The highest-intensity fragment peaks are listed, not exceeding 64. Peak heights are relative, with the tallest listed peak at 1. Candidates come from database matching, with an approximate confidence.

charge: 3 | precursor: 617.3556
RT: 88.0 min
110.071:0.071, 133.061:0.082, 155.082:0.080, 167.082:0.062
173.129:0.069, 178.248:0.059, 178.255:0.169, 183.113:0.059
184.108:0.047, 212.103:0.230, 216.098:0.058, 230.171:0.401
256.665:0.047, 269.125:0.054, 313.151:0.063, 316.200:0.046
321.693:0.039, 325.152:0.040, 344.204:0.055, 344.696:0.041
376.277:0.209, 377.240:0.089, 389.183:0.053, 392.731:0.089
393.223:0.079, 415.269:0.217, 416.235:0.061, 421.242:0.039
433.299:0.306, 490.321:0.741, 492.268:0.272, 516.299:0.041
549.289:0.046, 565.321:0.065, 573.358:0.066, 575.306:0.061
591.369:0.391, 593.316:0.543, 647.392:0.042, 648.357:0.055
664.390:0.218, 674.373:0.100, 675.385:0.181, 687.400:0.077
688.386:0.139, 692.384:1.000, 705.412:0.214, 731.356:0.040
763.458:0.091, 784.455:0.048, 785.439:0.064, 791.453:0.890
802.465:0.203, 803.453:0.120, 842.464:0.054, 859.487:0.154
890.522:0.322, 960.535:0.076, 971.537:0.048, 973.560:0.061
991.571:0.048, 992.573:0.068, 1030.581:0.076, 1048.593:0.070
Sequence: (+229.16)-FDTVVVTGPNTGGK(+229.16)
Conf.: high
Molecular formula: C77[13C]8H138N18[15N]2O25
Share of listed intensity explained: 82%
Backbone bonds with an ion: 13 of 13
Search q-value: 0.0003
Taxon: Desulfitobacterium hafniense
Precursor neutral mass: 1849.045 Da
Order taken from the database: none
Ion assignments: {"y1": 376.277, "y2": 433.299, "y3": 490.321, "y4": 591.369, "y5": 705.412, "y6": 802.465, "y7": 859.487, "y8": 960.535, "b1": 377.240, "b2": 492.268, "b3": 593.316, "b4": 692.384, "b5": 791.453, "b6": 890.522, "b7": 991.571, "b8": 1048.593, "y4-H2O": 573.358, "y5-H2O": 687.400, "y5-NH3": 688.386, "y5-H2O^2": 344.204, "y5-NH3^2": 344.696, "y6-H2O": 784.455, "y6-NH3": 785.439, "y6-H2O^2": 392.731, "y6-NH3^2": 393.223, "y7-NH3": 842.464, "y7-H2O^2": 421.242, "b3-H2O": 575.306, "b4-H2O": 674.373, "b7-H2O": 973.560, "b8-H2O": 1030.581, "a3": 565.321, "a4": 664.390, "a5": 763.458, "int. GP": 155.082, "int. PN-CO": 184.108, "int. PN": 212.103, "int. NT": 216.098, "int. GPN": 269.125, "int. PNT": 313.151, "whole tag": 230.171}

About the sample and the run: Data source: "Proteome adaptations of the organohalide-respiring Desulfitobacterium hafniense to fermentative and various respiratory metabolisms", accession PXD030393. The sample analysed here came from Desulfitobacterium hafniense DCB-2. Desulfitobacterium hafniense strain DCB-2 was grown in six conditions (pyruvate fermentation and five respiratory combinations of electron donors: pyruvate, lactate, H2; and acceptors: fumarate, the organohalide 3-chloro-4-hydroxyphenylacetate) to identify proteins linked to each energy metabolism. Triplicate cultures (18 samples) were split over two TMT10plex sets with a pooled bridge channel, each set fractionated into 12 OFF-Gel fractions. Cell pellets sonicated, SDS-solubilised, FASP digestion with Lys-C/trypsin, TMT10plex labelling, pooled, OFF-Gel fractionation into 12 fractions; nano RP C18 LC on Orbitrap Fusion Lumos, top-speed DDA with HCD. Sample details: strain: DCB-2; material: cells; extract: OFF-Gel peptide fraction; fraction: 03. Proteins were digested with trypsin. Fragment spectra were generated by HCD and measured on Orbitrap Fusion Lumos.